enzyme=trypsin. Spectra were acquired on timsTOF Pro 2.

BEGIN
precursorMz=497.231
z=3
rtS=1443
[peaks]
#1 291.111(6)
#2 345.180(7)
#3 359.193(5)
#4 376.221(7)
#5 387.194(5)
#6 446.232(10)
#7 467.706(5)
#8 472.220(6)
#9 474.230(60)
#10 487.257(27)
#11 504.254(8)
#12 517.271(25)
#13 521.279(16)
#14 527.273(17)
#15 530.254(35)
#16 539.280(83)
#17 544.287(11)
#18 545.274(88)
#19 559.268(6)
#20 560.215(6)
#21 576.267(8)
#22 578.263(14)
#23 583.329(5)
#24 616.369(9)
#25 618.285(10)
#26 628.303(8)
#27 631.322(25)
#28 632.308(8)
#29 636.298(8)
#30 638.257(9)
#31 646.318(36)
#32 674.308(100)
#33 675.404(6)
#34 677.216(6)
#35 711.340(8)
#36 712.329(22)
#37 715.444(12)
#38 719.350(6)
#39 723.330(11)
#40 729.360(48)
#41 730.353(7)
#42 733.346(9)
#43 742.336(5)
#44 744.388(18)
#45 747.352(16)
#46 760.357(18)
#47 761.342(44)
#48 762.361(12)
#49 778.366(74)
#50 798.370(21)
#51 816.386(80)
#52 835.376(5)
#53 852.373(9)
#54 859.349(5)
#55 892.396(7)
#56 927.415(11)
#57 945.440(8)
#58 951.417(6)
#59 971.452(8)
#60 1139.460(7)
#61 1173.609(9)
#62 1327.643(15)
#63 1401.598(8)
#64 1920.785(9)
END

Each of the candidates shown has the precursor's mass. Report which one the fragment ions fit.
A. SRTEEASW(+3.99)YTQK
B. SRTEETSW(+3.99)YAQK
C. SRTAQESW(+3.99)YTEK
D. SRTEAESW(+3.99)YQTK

The peptide is SRTEAESW(+3.99)YQTK (D). Counting the matched b and y ions gives 8 for A, 1 for B, 3 for C and 10 for D.

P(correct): 90%
Interpreted peaks:
b6	674.308
b5	545.274
y4	539.280
y6	816.386
b4	474.230
y5	729.360
b7	761.342
a6	646.318
a5	517.271
y5-17	712.329
y6-18	798.370
y4-18	521.279
y7-18	927.415
a7	733.346
y7	945.440
y5-18	711.340
y3	376.221
b8	951.417
y3-17	359.193
b8-17(2+)	467.706